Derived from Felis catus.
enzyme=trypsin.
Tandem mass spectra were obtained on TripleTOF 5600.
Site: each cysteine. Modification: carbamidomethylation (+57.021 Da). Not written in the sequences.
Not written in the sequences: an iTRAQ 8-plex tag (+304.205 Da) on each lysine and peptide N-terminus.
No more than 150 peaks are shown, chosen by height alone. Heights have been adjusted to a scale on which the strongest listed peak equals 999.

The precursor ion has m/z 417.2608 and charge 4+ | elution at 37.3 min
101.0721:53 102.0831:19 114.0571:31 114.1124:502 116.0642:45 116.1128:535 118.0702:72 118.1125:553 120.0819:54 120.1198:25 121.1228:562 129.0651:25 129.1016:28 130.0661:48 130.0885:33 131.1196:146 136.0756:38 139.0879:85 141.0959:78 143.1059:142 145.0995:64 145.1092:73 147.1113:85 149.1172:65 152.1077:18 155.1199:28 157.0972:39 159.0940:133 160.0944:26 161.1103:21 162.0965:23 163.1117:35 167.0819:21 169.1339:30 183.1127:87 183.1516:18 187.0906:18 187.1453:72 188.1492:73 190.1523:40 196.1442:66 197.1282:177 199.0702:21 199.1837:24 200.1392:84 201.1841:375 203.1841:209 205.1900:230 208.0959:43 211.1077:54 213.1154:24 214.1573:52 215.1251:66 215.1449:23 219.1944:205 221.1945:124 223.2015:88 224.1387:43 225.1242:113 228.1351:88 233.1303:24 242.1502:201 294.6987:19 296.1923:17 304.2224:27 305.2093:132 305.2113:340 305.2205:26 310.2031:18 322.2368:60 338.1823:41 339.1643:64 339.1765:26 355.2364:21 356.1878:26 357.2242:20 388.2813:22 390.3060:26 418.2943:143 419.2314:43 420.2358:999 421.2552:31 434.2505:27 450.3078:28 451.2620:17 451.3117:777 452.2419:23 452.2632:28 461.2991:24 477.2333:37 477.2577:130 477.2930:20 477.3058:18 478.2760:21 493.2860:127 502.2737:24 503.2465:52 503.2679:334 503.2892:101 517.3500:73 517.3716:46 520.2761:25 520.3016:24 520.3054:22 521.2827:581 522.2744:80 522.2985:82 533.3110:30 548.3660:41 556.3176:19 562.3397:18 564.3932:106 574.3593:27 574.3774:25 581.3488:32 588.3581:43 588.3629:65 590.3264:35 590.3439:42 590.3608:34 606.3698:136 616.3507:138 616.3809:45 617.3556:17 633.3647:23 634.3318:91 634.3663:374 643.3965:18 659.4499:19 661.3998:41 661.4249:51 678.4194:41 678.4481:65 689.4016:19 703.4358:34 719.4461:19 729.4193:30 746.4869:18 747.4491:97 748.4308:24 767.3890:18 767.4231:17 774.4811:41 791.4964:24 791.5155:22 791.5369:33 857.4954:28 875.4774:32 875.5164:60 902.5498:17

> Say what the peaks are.
451.3117 (y1+ +K), 564.3932 (y2+ +L), 678.4481 (y3+ +N), 791.5369 (y4+ +L), 420.2358 (b1+ +D), 521.2827 (b2+ +T), 634.3663 (b3+ +I), 747.4491 (b4+ +L), 875.5164 (b5+ +Q), 661.4249 (y3-NH3+), 774.4811 (y4-NH3+), 902.5498 (y5-NH3+), 503.2679 (b2-H2O+), 616.3507 (b3-H2O+), 857.4954 (b5-H2O+), 493.2860 (a2+), 606.3698 (a3+), 356.1878 (int QLN), 305.2093 (tag ion), 114.1124 (reporter), 116.1128 (reporter), 118.1125 (reporter), 120.1198 (reporter), 121.1228 (reporter), 617.3556 (b3-H2O+ iso1)

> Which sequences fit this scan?
1. DTILQLNLK (0.99)

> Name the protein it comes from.
Guanine nucleotide-binding protein subunit alpha (GNAQ, A0ABI7XRG4), residues 371 to 379 (shared; other genes: 1).